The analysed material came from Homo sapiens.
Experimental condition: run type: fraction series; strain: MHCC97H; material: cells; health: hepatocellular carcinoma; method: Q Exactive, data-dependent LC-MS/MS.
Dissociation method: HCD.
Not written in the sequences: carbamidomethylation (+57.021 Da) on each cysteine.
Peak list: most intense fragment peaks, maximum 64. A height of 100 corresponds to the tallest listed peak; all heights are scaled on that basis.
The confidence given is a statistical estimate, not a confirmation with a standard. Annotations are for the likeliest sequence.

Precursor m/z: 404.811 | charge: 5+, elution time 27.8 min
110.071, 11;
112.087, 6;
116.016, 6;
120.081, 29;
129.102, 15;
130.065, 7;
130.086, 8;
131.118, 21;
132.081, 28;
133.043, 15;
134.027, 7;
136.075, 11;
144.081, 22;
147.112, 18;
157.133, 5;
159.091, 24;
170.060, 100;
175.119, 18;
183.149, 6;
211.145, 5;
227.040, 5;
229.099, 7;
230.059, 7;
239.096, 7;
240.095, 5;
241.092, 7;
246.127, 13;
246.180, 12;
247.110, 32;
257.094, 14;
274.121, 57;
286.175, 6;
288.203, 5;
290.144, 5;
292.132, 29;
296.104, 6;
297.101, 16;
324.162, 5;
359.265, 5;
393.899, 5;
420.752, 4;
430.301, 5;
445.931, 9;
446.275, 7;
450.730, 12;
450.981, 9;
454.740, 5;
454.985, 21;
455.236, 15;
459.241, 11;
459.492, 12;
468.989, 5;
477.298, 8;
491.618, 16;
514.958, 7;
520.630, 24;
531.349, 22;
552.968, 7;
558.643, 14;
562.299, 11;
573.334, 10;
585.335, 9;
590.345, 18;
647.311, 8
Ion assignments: 110.071 [H immonium], 112.087 [R-NH3 immonium], 133.043 [C(cam) immonium], 159.091 [W immonium], 175.119 [y1], 393.899 [y10³⁺], 420.752 [y7²⁺], 445.931 [y11³⁺], 477.298 [y8²⁺], 491.618 [y12³⁺], 520.630 [y13³⁺], 558.643 [y14³⁺], 585.335 [y5], 590.345 [y10²⁺]
Leading candidate: WCNSHRPELVRPALER
How sure: almost certain, 99%
Calculated mass: 2019.0221 Da | Matched intensity: 21% | Backbone bonds with an ion: 9 of 15 | Source protein: Aldo-keto reductase family 1 member C1 (AKR1C1, Q04828) | Location: 86-101 | Neutral mass: 2019.019 Da